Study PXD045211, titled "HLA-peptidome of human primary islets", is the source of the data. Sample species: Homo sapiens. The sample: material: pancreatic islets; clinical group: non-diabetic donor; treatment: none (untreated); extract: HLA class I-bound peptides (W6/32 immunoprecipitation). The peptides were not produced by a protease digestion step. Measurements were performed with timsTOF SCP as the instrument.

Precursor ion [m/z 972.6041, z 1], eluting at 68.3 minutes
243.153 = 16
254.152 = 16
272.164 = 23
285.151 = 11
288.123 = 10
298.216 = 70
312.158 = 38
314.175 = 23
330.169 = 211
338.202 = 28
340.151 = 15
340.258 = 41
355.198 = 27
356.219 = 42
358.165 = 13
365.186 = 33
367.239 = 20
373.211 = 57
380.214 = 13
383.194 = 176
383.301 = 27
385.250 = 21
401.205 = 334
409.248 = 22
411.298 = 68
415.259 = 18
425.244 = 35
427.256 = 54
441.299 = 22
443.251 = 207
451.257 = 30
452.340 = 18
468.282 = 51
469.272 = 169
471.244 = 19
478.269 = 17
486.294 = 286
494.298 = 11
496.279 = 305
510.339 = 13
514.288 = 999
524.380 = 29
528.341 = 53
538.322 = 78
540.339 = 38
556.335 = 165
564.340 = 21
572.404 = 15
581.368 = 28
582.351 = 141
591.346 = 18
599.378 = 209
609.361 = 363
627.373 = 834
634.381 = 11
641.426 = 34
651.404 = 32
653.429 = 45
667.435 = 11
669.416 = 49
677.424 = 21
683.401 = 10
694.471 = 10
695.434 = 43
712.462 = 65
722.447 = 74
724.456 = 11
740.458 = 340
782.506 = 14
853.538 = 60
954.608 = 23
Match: TALDILLIT [0.45]; else ALSELIILT [0.40]
More than one sequence is compatible with the scan.
Measured neutral mass: 971.597 Da
Peak identities for the first candidate:
int(ILL): 340.26
a4: 373.21
b4-H2O: 383.19
b4: 401.21
a5: 486.29
b5-H2O: 496.28
b5: 514.29
y5: 572.40
a6: 599.38
b6-H2O: 609.36
b6: 627.37
y6-H2O: 669.42
a7: 712.46
b7-H2O: 722.45
b7: 740.46
y7-H2O: 782.51
b8: 853.54